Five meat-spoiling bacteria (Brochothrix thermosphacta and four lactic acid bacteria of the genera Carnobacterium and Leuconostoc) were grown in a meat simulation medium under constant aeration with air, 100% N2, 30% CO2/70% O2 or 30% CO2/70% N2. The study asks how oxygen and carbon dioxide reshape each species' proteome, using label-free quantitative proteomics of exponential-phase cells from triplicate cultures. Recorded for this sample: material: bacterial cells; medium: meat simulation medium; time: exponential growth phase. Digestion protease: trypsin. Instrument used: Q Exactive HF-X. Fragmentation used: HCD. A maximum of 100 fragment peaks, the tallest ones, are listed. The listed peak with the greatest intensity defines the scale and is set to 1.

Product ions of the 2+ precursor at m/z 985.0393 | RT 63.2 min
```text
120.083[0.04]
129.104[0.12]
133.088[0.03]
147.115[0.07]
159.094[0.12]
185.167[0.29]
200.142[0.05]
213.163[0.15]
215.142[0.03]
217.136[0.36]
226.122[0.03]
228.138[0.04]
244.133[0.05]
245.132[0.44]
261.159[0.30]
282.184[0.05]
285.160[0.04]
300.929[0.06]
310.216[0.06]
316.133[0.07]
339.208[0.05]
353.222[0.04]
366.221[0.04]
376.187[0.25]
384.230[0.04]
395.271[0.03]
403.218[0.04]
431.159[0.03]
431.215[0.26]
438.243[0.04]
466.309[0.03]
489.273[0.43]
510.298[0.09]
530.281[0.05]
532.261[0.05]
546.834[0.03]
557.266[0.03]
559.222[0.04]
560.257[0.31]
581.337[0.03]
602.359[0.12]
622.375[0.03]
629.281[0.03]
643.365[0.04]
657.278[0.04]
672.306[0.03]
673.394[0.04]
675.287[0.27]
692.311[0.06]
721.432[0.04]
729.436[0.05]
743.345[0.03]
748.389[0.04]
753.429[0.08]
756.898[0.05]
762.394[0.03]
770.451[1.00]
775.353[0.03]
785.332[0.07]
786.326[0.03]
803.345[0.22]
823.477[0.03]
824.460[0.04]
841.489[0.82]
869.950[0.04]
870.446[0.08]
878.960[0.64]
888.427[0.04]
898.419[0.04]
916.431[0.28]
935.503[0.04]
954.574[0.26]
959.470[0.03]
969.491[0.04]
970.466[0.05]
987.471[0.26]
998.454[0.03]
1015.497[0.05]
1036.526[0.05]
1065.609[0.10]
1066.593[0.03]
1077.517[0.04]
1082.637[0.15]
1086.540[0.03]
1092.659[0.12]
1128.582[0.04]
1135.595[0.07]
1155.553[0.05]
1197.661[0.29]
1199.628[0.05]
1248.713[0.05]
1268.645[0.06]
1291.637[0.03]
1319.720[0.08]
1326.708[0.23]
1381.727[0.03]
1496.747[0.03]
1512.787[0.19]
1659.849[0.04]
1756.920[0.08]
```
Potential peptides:
- VIPFWEDQIAPAILDNK (secure, 99%)
Modifications: none; Formula: C93H141N21O26; Monoisotopic mass: 1968.0357 Da; Precursor error: +14.4 ppm; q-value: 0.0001; Protein match: 2,3-bisphosphoglycerate-dependent phosphoglycerate mutase (gpmA, A0AAW9K2P9); Location: 158-174
Fragment assignments:
120.083  imm(F)
129.104  y1-H2O+
147.115  y1+
159.094  imm(W)
185.167  a2+
213.163  b2+
217.136  int(PF-CO)
244.133  y2-NH3+
245.132  int(PF)
261.159  y2+
282.184  int(IAP)
310.216  b3+
316.133  int(WE)
353.222  int(IAPA)
376.187  y3+
395.271  int(PAIL)
431.159  int(WED)
431.215  int(PFW)
489.273  y4+
510.298  int(PAILD)
559.222  int(WEDQ)
560.257  int(PFWE)
602.359  y5+
643.365  b5+
673.394  y6+
675.287  int(PFWED)
748.389  y13-NH3++
753.429  y7-NH3+
756.898  y13++
770.451  y7+
803.345  int(PFWEDQ)
823.477  y8-H2O+
824.460  y8-NH3+
841.489  y8+
869.950  y15-H2O++
870.446  y15-NH3++
878.960  y15++
935.503  y16++
954.574  y9+
1015.497  b8+
1065.609  y10-NH3+
1082.637  y10+
1128.582  b9+
1197.661  y11+
1199.628  b10+
1326.708  y12+
1512.787  y13+
1659.849  y14+
1756.920  y15+